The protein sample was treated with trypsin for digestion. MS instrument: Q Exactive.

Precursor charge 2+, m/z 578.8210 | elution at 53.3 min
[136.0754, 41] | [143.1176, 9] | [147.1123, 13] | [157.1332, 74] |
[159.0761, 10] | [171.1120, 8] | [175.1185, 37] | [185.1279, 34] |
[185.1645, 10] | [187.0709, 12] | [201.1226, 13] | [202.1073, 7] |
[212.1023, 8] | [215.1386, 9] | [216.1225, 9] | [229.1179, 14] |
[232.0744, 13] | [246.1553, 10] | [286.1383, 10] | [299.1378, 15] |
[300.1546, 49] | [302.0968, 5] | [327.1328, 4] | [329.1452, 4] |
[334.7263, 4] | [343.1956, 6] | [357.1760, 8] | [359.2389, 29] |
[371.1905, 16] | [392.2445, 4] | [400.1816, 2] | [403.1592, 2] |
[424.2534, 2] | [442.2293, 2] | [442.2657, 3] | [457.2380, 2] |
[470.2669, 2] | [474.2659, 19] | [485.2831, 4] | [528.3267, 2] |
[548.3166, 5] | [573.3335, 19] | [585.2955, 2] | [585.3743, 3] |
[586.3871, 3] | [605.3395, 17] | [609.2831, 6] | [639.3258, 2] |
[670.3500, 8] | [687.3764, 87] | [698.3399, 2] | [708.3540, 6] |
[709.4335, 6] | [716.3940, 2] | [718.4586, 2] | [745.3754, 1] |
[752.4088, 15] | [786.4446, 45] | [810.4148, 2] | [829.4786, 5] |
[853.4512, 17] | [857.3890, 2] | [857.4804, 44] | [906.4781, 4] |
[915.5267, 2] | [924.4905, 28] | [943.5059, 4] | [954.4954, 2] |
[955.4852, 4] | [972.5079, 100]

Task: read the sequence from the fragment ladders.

Neutral precursor mass: 1155.627 Da, from m/z 578.8210 at charge 2+.

y ladder, read from the C-terminal end, beginning with water plus a proton (19.018):
y1 175.1185: +156.1007 = R
y2 246.1553: +71.0368 = A
y3 359.2389: +113.0836 = L/I
y4 474.2659: +115.0270 = D
y5 573.3335: +99.0676 = V
y6 687.3764: +114.0429 = N
y7 786.4446: +99.0682 = V
y8 857.4804: +71.0358 = A
y9 972.5079: +115.0275 = D
Remainder from the last y ion to MH+: 184.13 = perhaps A + L/I (order unknown)

The b series goes from the N-terminus, and its starting value is a proton (1.007):
b2 185.1279: +184.1206 = perhaps A + L/I (order unknown)
b3 300.1546: +115.0267 = D
b4 371.1905: +71.0359 = A

Result: <184.1206>DAVNVDLAR, incomplete where a mass is shown. Leu and Ile weigh the same, so both are written L.

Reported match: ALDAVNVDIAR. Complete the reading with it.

AL accounts for the 184.1206 gap (calc. 184.121).
Calculated mass 1155.625 Da; observed 1155.627 Da.

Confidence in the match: 0.99
Fragment matches: 143.1176 internal-AV-CO, 157.1332 a2, 159.0761 internal-DA-CO, 171.1120 internal-AV, 175.1185 y1, 185.1279 b2, 187.0709 internal-DA, 201.1226 internal-LD-CO, 229.1179 internal-LD, 246.1553 y2, 286.1383 internal-DAV, 300.1546 b3, 329.1452 internal-NVD, 343.1956 a4, 359.2389 y3, 371.1905 b4, 400.1816 internal-DAVN, 442.2293 internal-NVDI, 457.2380 y4-NH3, 474.2659 y4, 573.3335 y5, 670.3500 y6-NH3, 687.3764 y6, 786.4446 y7, 857.4804 y8, 954.4954 y9-H2O, 955.4852 y9-NH3, 972.5079 y9